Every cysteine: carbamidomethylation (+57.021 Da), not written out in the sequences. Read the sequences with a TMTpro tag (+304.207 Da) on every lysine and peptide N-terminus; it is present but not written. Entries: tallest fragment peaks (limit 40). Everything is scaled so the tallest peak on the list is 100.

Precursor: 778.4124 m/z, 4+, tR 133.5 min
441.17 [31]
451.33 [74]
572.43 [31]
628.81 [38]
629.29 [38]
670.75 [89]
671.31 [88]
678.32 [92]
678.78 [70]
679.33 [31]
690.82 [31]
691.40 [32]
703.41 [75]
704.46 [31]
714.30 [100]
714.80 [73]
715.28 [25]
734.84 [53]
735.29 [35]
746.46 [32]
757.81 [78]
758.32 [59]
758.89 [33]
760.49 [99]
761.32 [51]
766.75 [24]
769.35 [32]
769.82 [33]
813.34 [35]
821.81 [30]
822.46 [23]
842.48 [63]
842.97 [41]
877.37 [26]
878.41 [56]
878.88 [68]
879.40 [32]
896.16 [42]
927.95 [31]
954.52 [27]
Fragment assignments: 714.30 (y12^2); 757.81 (y13^2 +S); 821.81 (y14^2 +Q); 878.88 (y15^2 +I); 927.95 (y16^2 +V); 703.41 (b4); 842.48 (b13^2); 704.46 (b4 iso1)
Plausible peptides:
1. GLDIPEVDLVIQSSPPQDVESYIHR (prob. 90%)
Mods: only the fixed ones | Chemical formula: C132[13C]7H221N33[15N]2O45 | Precursor mass error: -1.7 ppm | Intensity explained: 24% | Cleavages seen: 6 of 24 | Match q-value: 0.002 | Protein match: ATP-dependent RNA helicase DDX50 (DDX50, Q9BQ39) | Organism: Homo sapiens | Stretches of unproven order: G1-I4, P5-L9, S14-R25

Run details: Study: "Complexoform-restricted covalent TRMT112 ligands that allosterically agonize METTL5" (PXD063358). Derived from Homo sapiens. Conditions of this sample: strain: Ramos; material: cells; extract: streptavidin enrichment of probe-labelled proteins (protein-directed ABPP); method: TMT multiplex, MS3, Orbitrap; multiplexed conditions: DMSO or competitors FWG-1A, FWG-1B, FWG-2A, FWG-2B (50 µM, 3 h) followed by alkyne probes FWG-3A, FWG-3B, FWG-4A, FWG-4B (10 µM, 1 h); fraction: 06. Enzyme used for proteolysis: trypsin. Tandem mass spectra were obtained by CID. Expect fragment mass errors of up to 0.5 m/z.